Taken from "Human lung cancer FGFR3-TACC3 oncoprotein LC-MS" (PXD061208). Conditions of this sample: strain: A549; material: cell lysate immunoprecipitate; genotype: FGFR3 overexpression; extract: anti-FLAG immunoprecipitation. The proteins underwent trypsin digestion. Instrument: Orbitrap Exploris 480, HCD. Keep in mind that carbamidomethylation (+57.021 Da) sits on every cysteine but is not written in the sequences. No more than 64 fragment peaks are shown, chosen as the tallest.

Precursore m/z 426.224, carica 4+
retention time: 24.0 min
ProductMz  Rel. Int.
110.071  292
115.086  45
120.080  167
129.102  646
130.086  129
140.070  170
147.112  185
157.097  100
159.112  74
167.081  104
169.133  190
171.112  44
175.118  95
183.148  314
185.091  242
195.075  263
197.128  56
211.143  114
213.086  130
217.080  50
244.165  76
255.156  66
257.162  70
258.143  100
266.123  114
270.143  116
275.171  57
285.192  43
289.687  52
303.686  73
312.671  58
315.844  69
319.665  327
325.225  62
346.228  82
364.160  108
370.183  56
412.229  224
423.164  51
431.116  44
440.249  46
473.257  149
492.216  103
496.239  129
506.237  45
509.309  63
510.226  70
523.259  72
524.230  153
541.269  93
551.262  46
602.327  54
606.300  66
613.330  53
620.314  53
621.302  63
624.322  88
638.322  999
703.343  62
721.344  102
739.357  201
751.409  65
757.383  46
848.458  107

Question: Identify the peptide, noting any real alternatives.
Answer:
* ETDPVKSPPLPEHQK: firm, 99%

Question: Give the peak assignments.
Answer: 638.322 is y(5) | 129.102 is y(1)-H2O | 319.665 is y(5) 2+ | 183.148 is internal PL-CO | 110.071 is Imm-H | 185.091 is internal SP | 412.229 is y(3) | 739.357 is b(7)-H2O | 169.133 is internal PV-CO | 147.112 is y(1) | 524.230 is b(5)-H2O | 473.257 is y(8) 2+ | 213.086 is b(2)-H2O | 130.086 is y(1)-NH3 | 266.123 is internal HQ | 211.143 is internal PL | 364.160 is internal PEH | 848.458 is y(7) | 167.081 is internal SP-H2O | 492.216 is internal PEHQ | 157.097 is internal SP-CO | 258.143 is y(2)-NH3 | 541.269 is y(4) | 523.259 is y(4)-H2O | 257.162 is y(2)-H2O | 315.844 is y(8) 3+ | 751.409 is y(6) | 509.309 is internal PVKSP | 621.302 is y(5)-NH3 | 275.171 is y(2) | 197.128 is internal PV | 370.183 is b(7)-H2O 2+ | 620.314 is y(5)-H2O | 217.080 is internal TD | 440.249 is internal DPVK

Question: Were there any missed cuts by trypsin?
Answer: Number missed: 1, directly after K6.